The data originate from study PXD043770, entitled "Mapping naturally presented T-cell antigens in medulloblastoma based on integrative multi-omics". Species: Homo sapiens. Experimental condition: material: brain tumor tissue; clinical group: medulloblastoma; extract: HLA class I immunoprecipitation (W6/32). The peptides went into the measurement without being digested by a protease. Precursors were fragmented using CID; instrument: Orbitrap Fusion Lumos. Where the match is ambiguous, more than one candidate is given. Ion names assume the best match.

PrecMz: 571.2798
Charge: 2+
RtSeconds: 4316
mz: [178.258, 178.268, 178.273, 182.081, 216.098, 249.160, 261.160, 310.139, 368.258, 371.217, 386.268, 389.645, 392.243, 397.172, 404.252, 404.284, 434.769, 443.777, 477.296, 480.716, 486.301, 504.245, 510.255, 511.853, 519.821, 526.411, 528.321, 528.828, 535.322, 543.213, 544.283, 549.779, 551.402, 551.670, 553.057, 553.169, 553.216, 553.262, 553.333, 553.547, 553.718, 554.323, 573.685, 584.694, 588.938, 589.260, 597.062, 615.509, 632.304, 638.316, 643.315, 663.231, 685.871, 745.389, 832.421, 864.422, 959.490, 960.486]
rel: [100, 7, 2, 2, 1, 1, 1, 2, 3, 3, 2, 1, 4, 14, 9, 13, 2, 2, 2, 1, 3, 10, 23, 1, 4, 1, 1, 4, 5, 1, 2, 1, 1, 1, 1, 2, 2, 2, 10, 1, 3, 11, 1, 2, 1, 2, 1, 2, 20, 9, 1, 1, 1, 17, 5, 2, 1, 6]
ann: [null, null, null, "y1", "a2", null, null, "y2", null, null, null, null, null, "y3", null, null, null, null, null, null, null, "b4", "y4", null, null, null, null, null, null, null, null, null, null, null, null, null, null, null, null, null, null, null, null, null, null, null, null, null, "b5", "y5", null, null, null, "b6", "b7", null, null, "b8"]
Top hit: DQFLQLSQY
P(correct): 99%
Other candidates: -
Molecular formula: C52H76N12O17 | Calculated mass: 1140.5451 Da | Precursor error: -0.1 ppm | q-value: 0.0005 | Protein's organism: Homo sapiens | Precursor neutral mass: 1140.545 Da | Order not fixed by the main ion series: D1-L4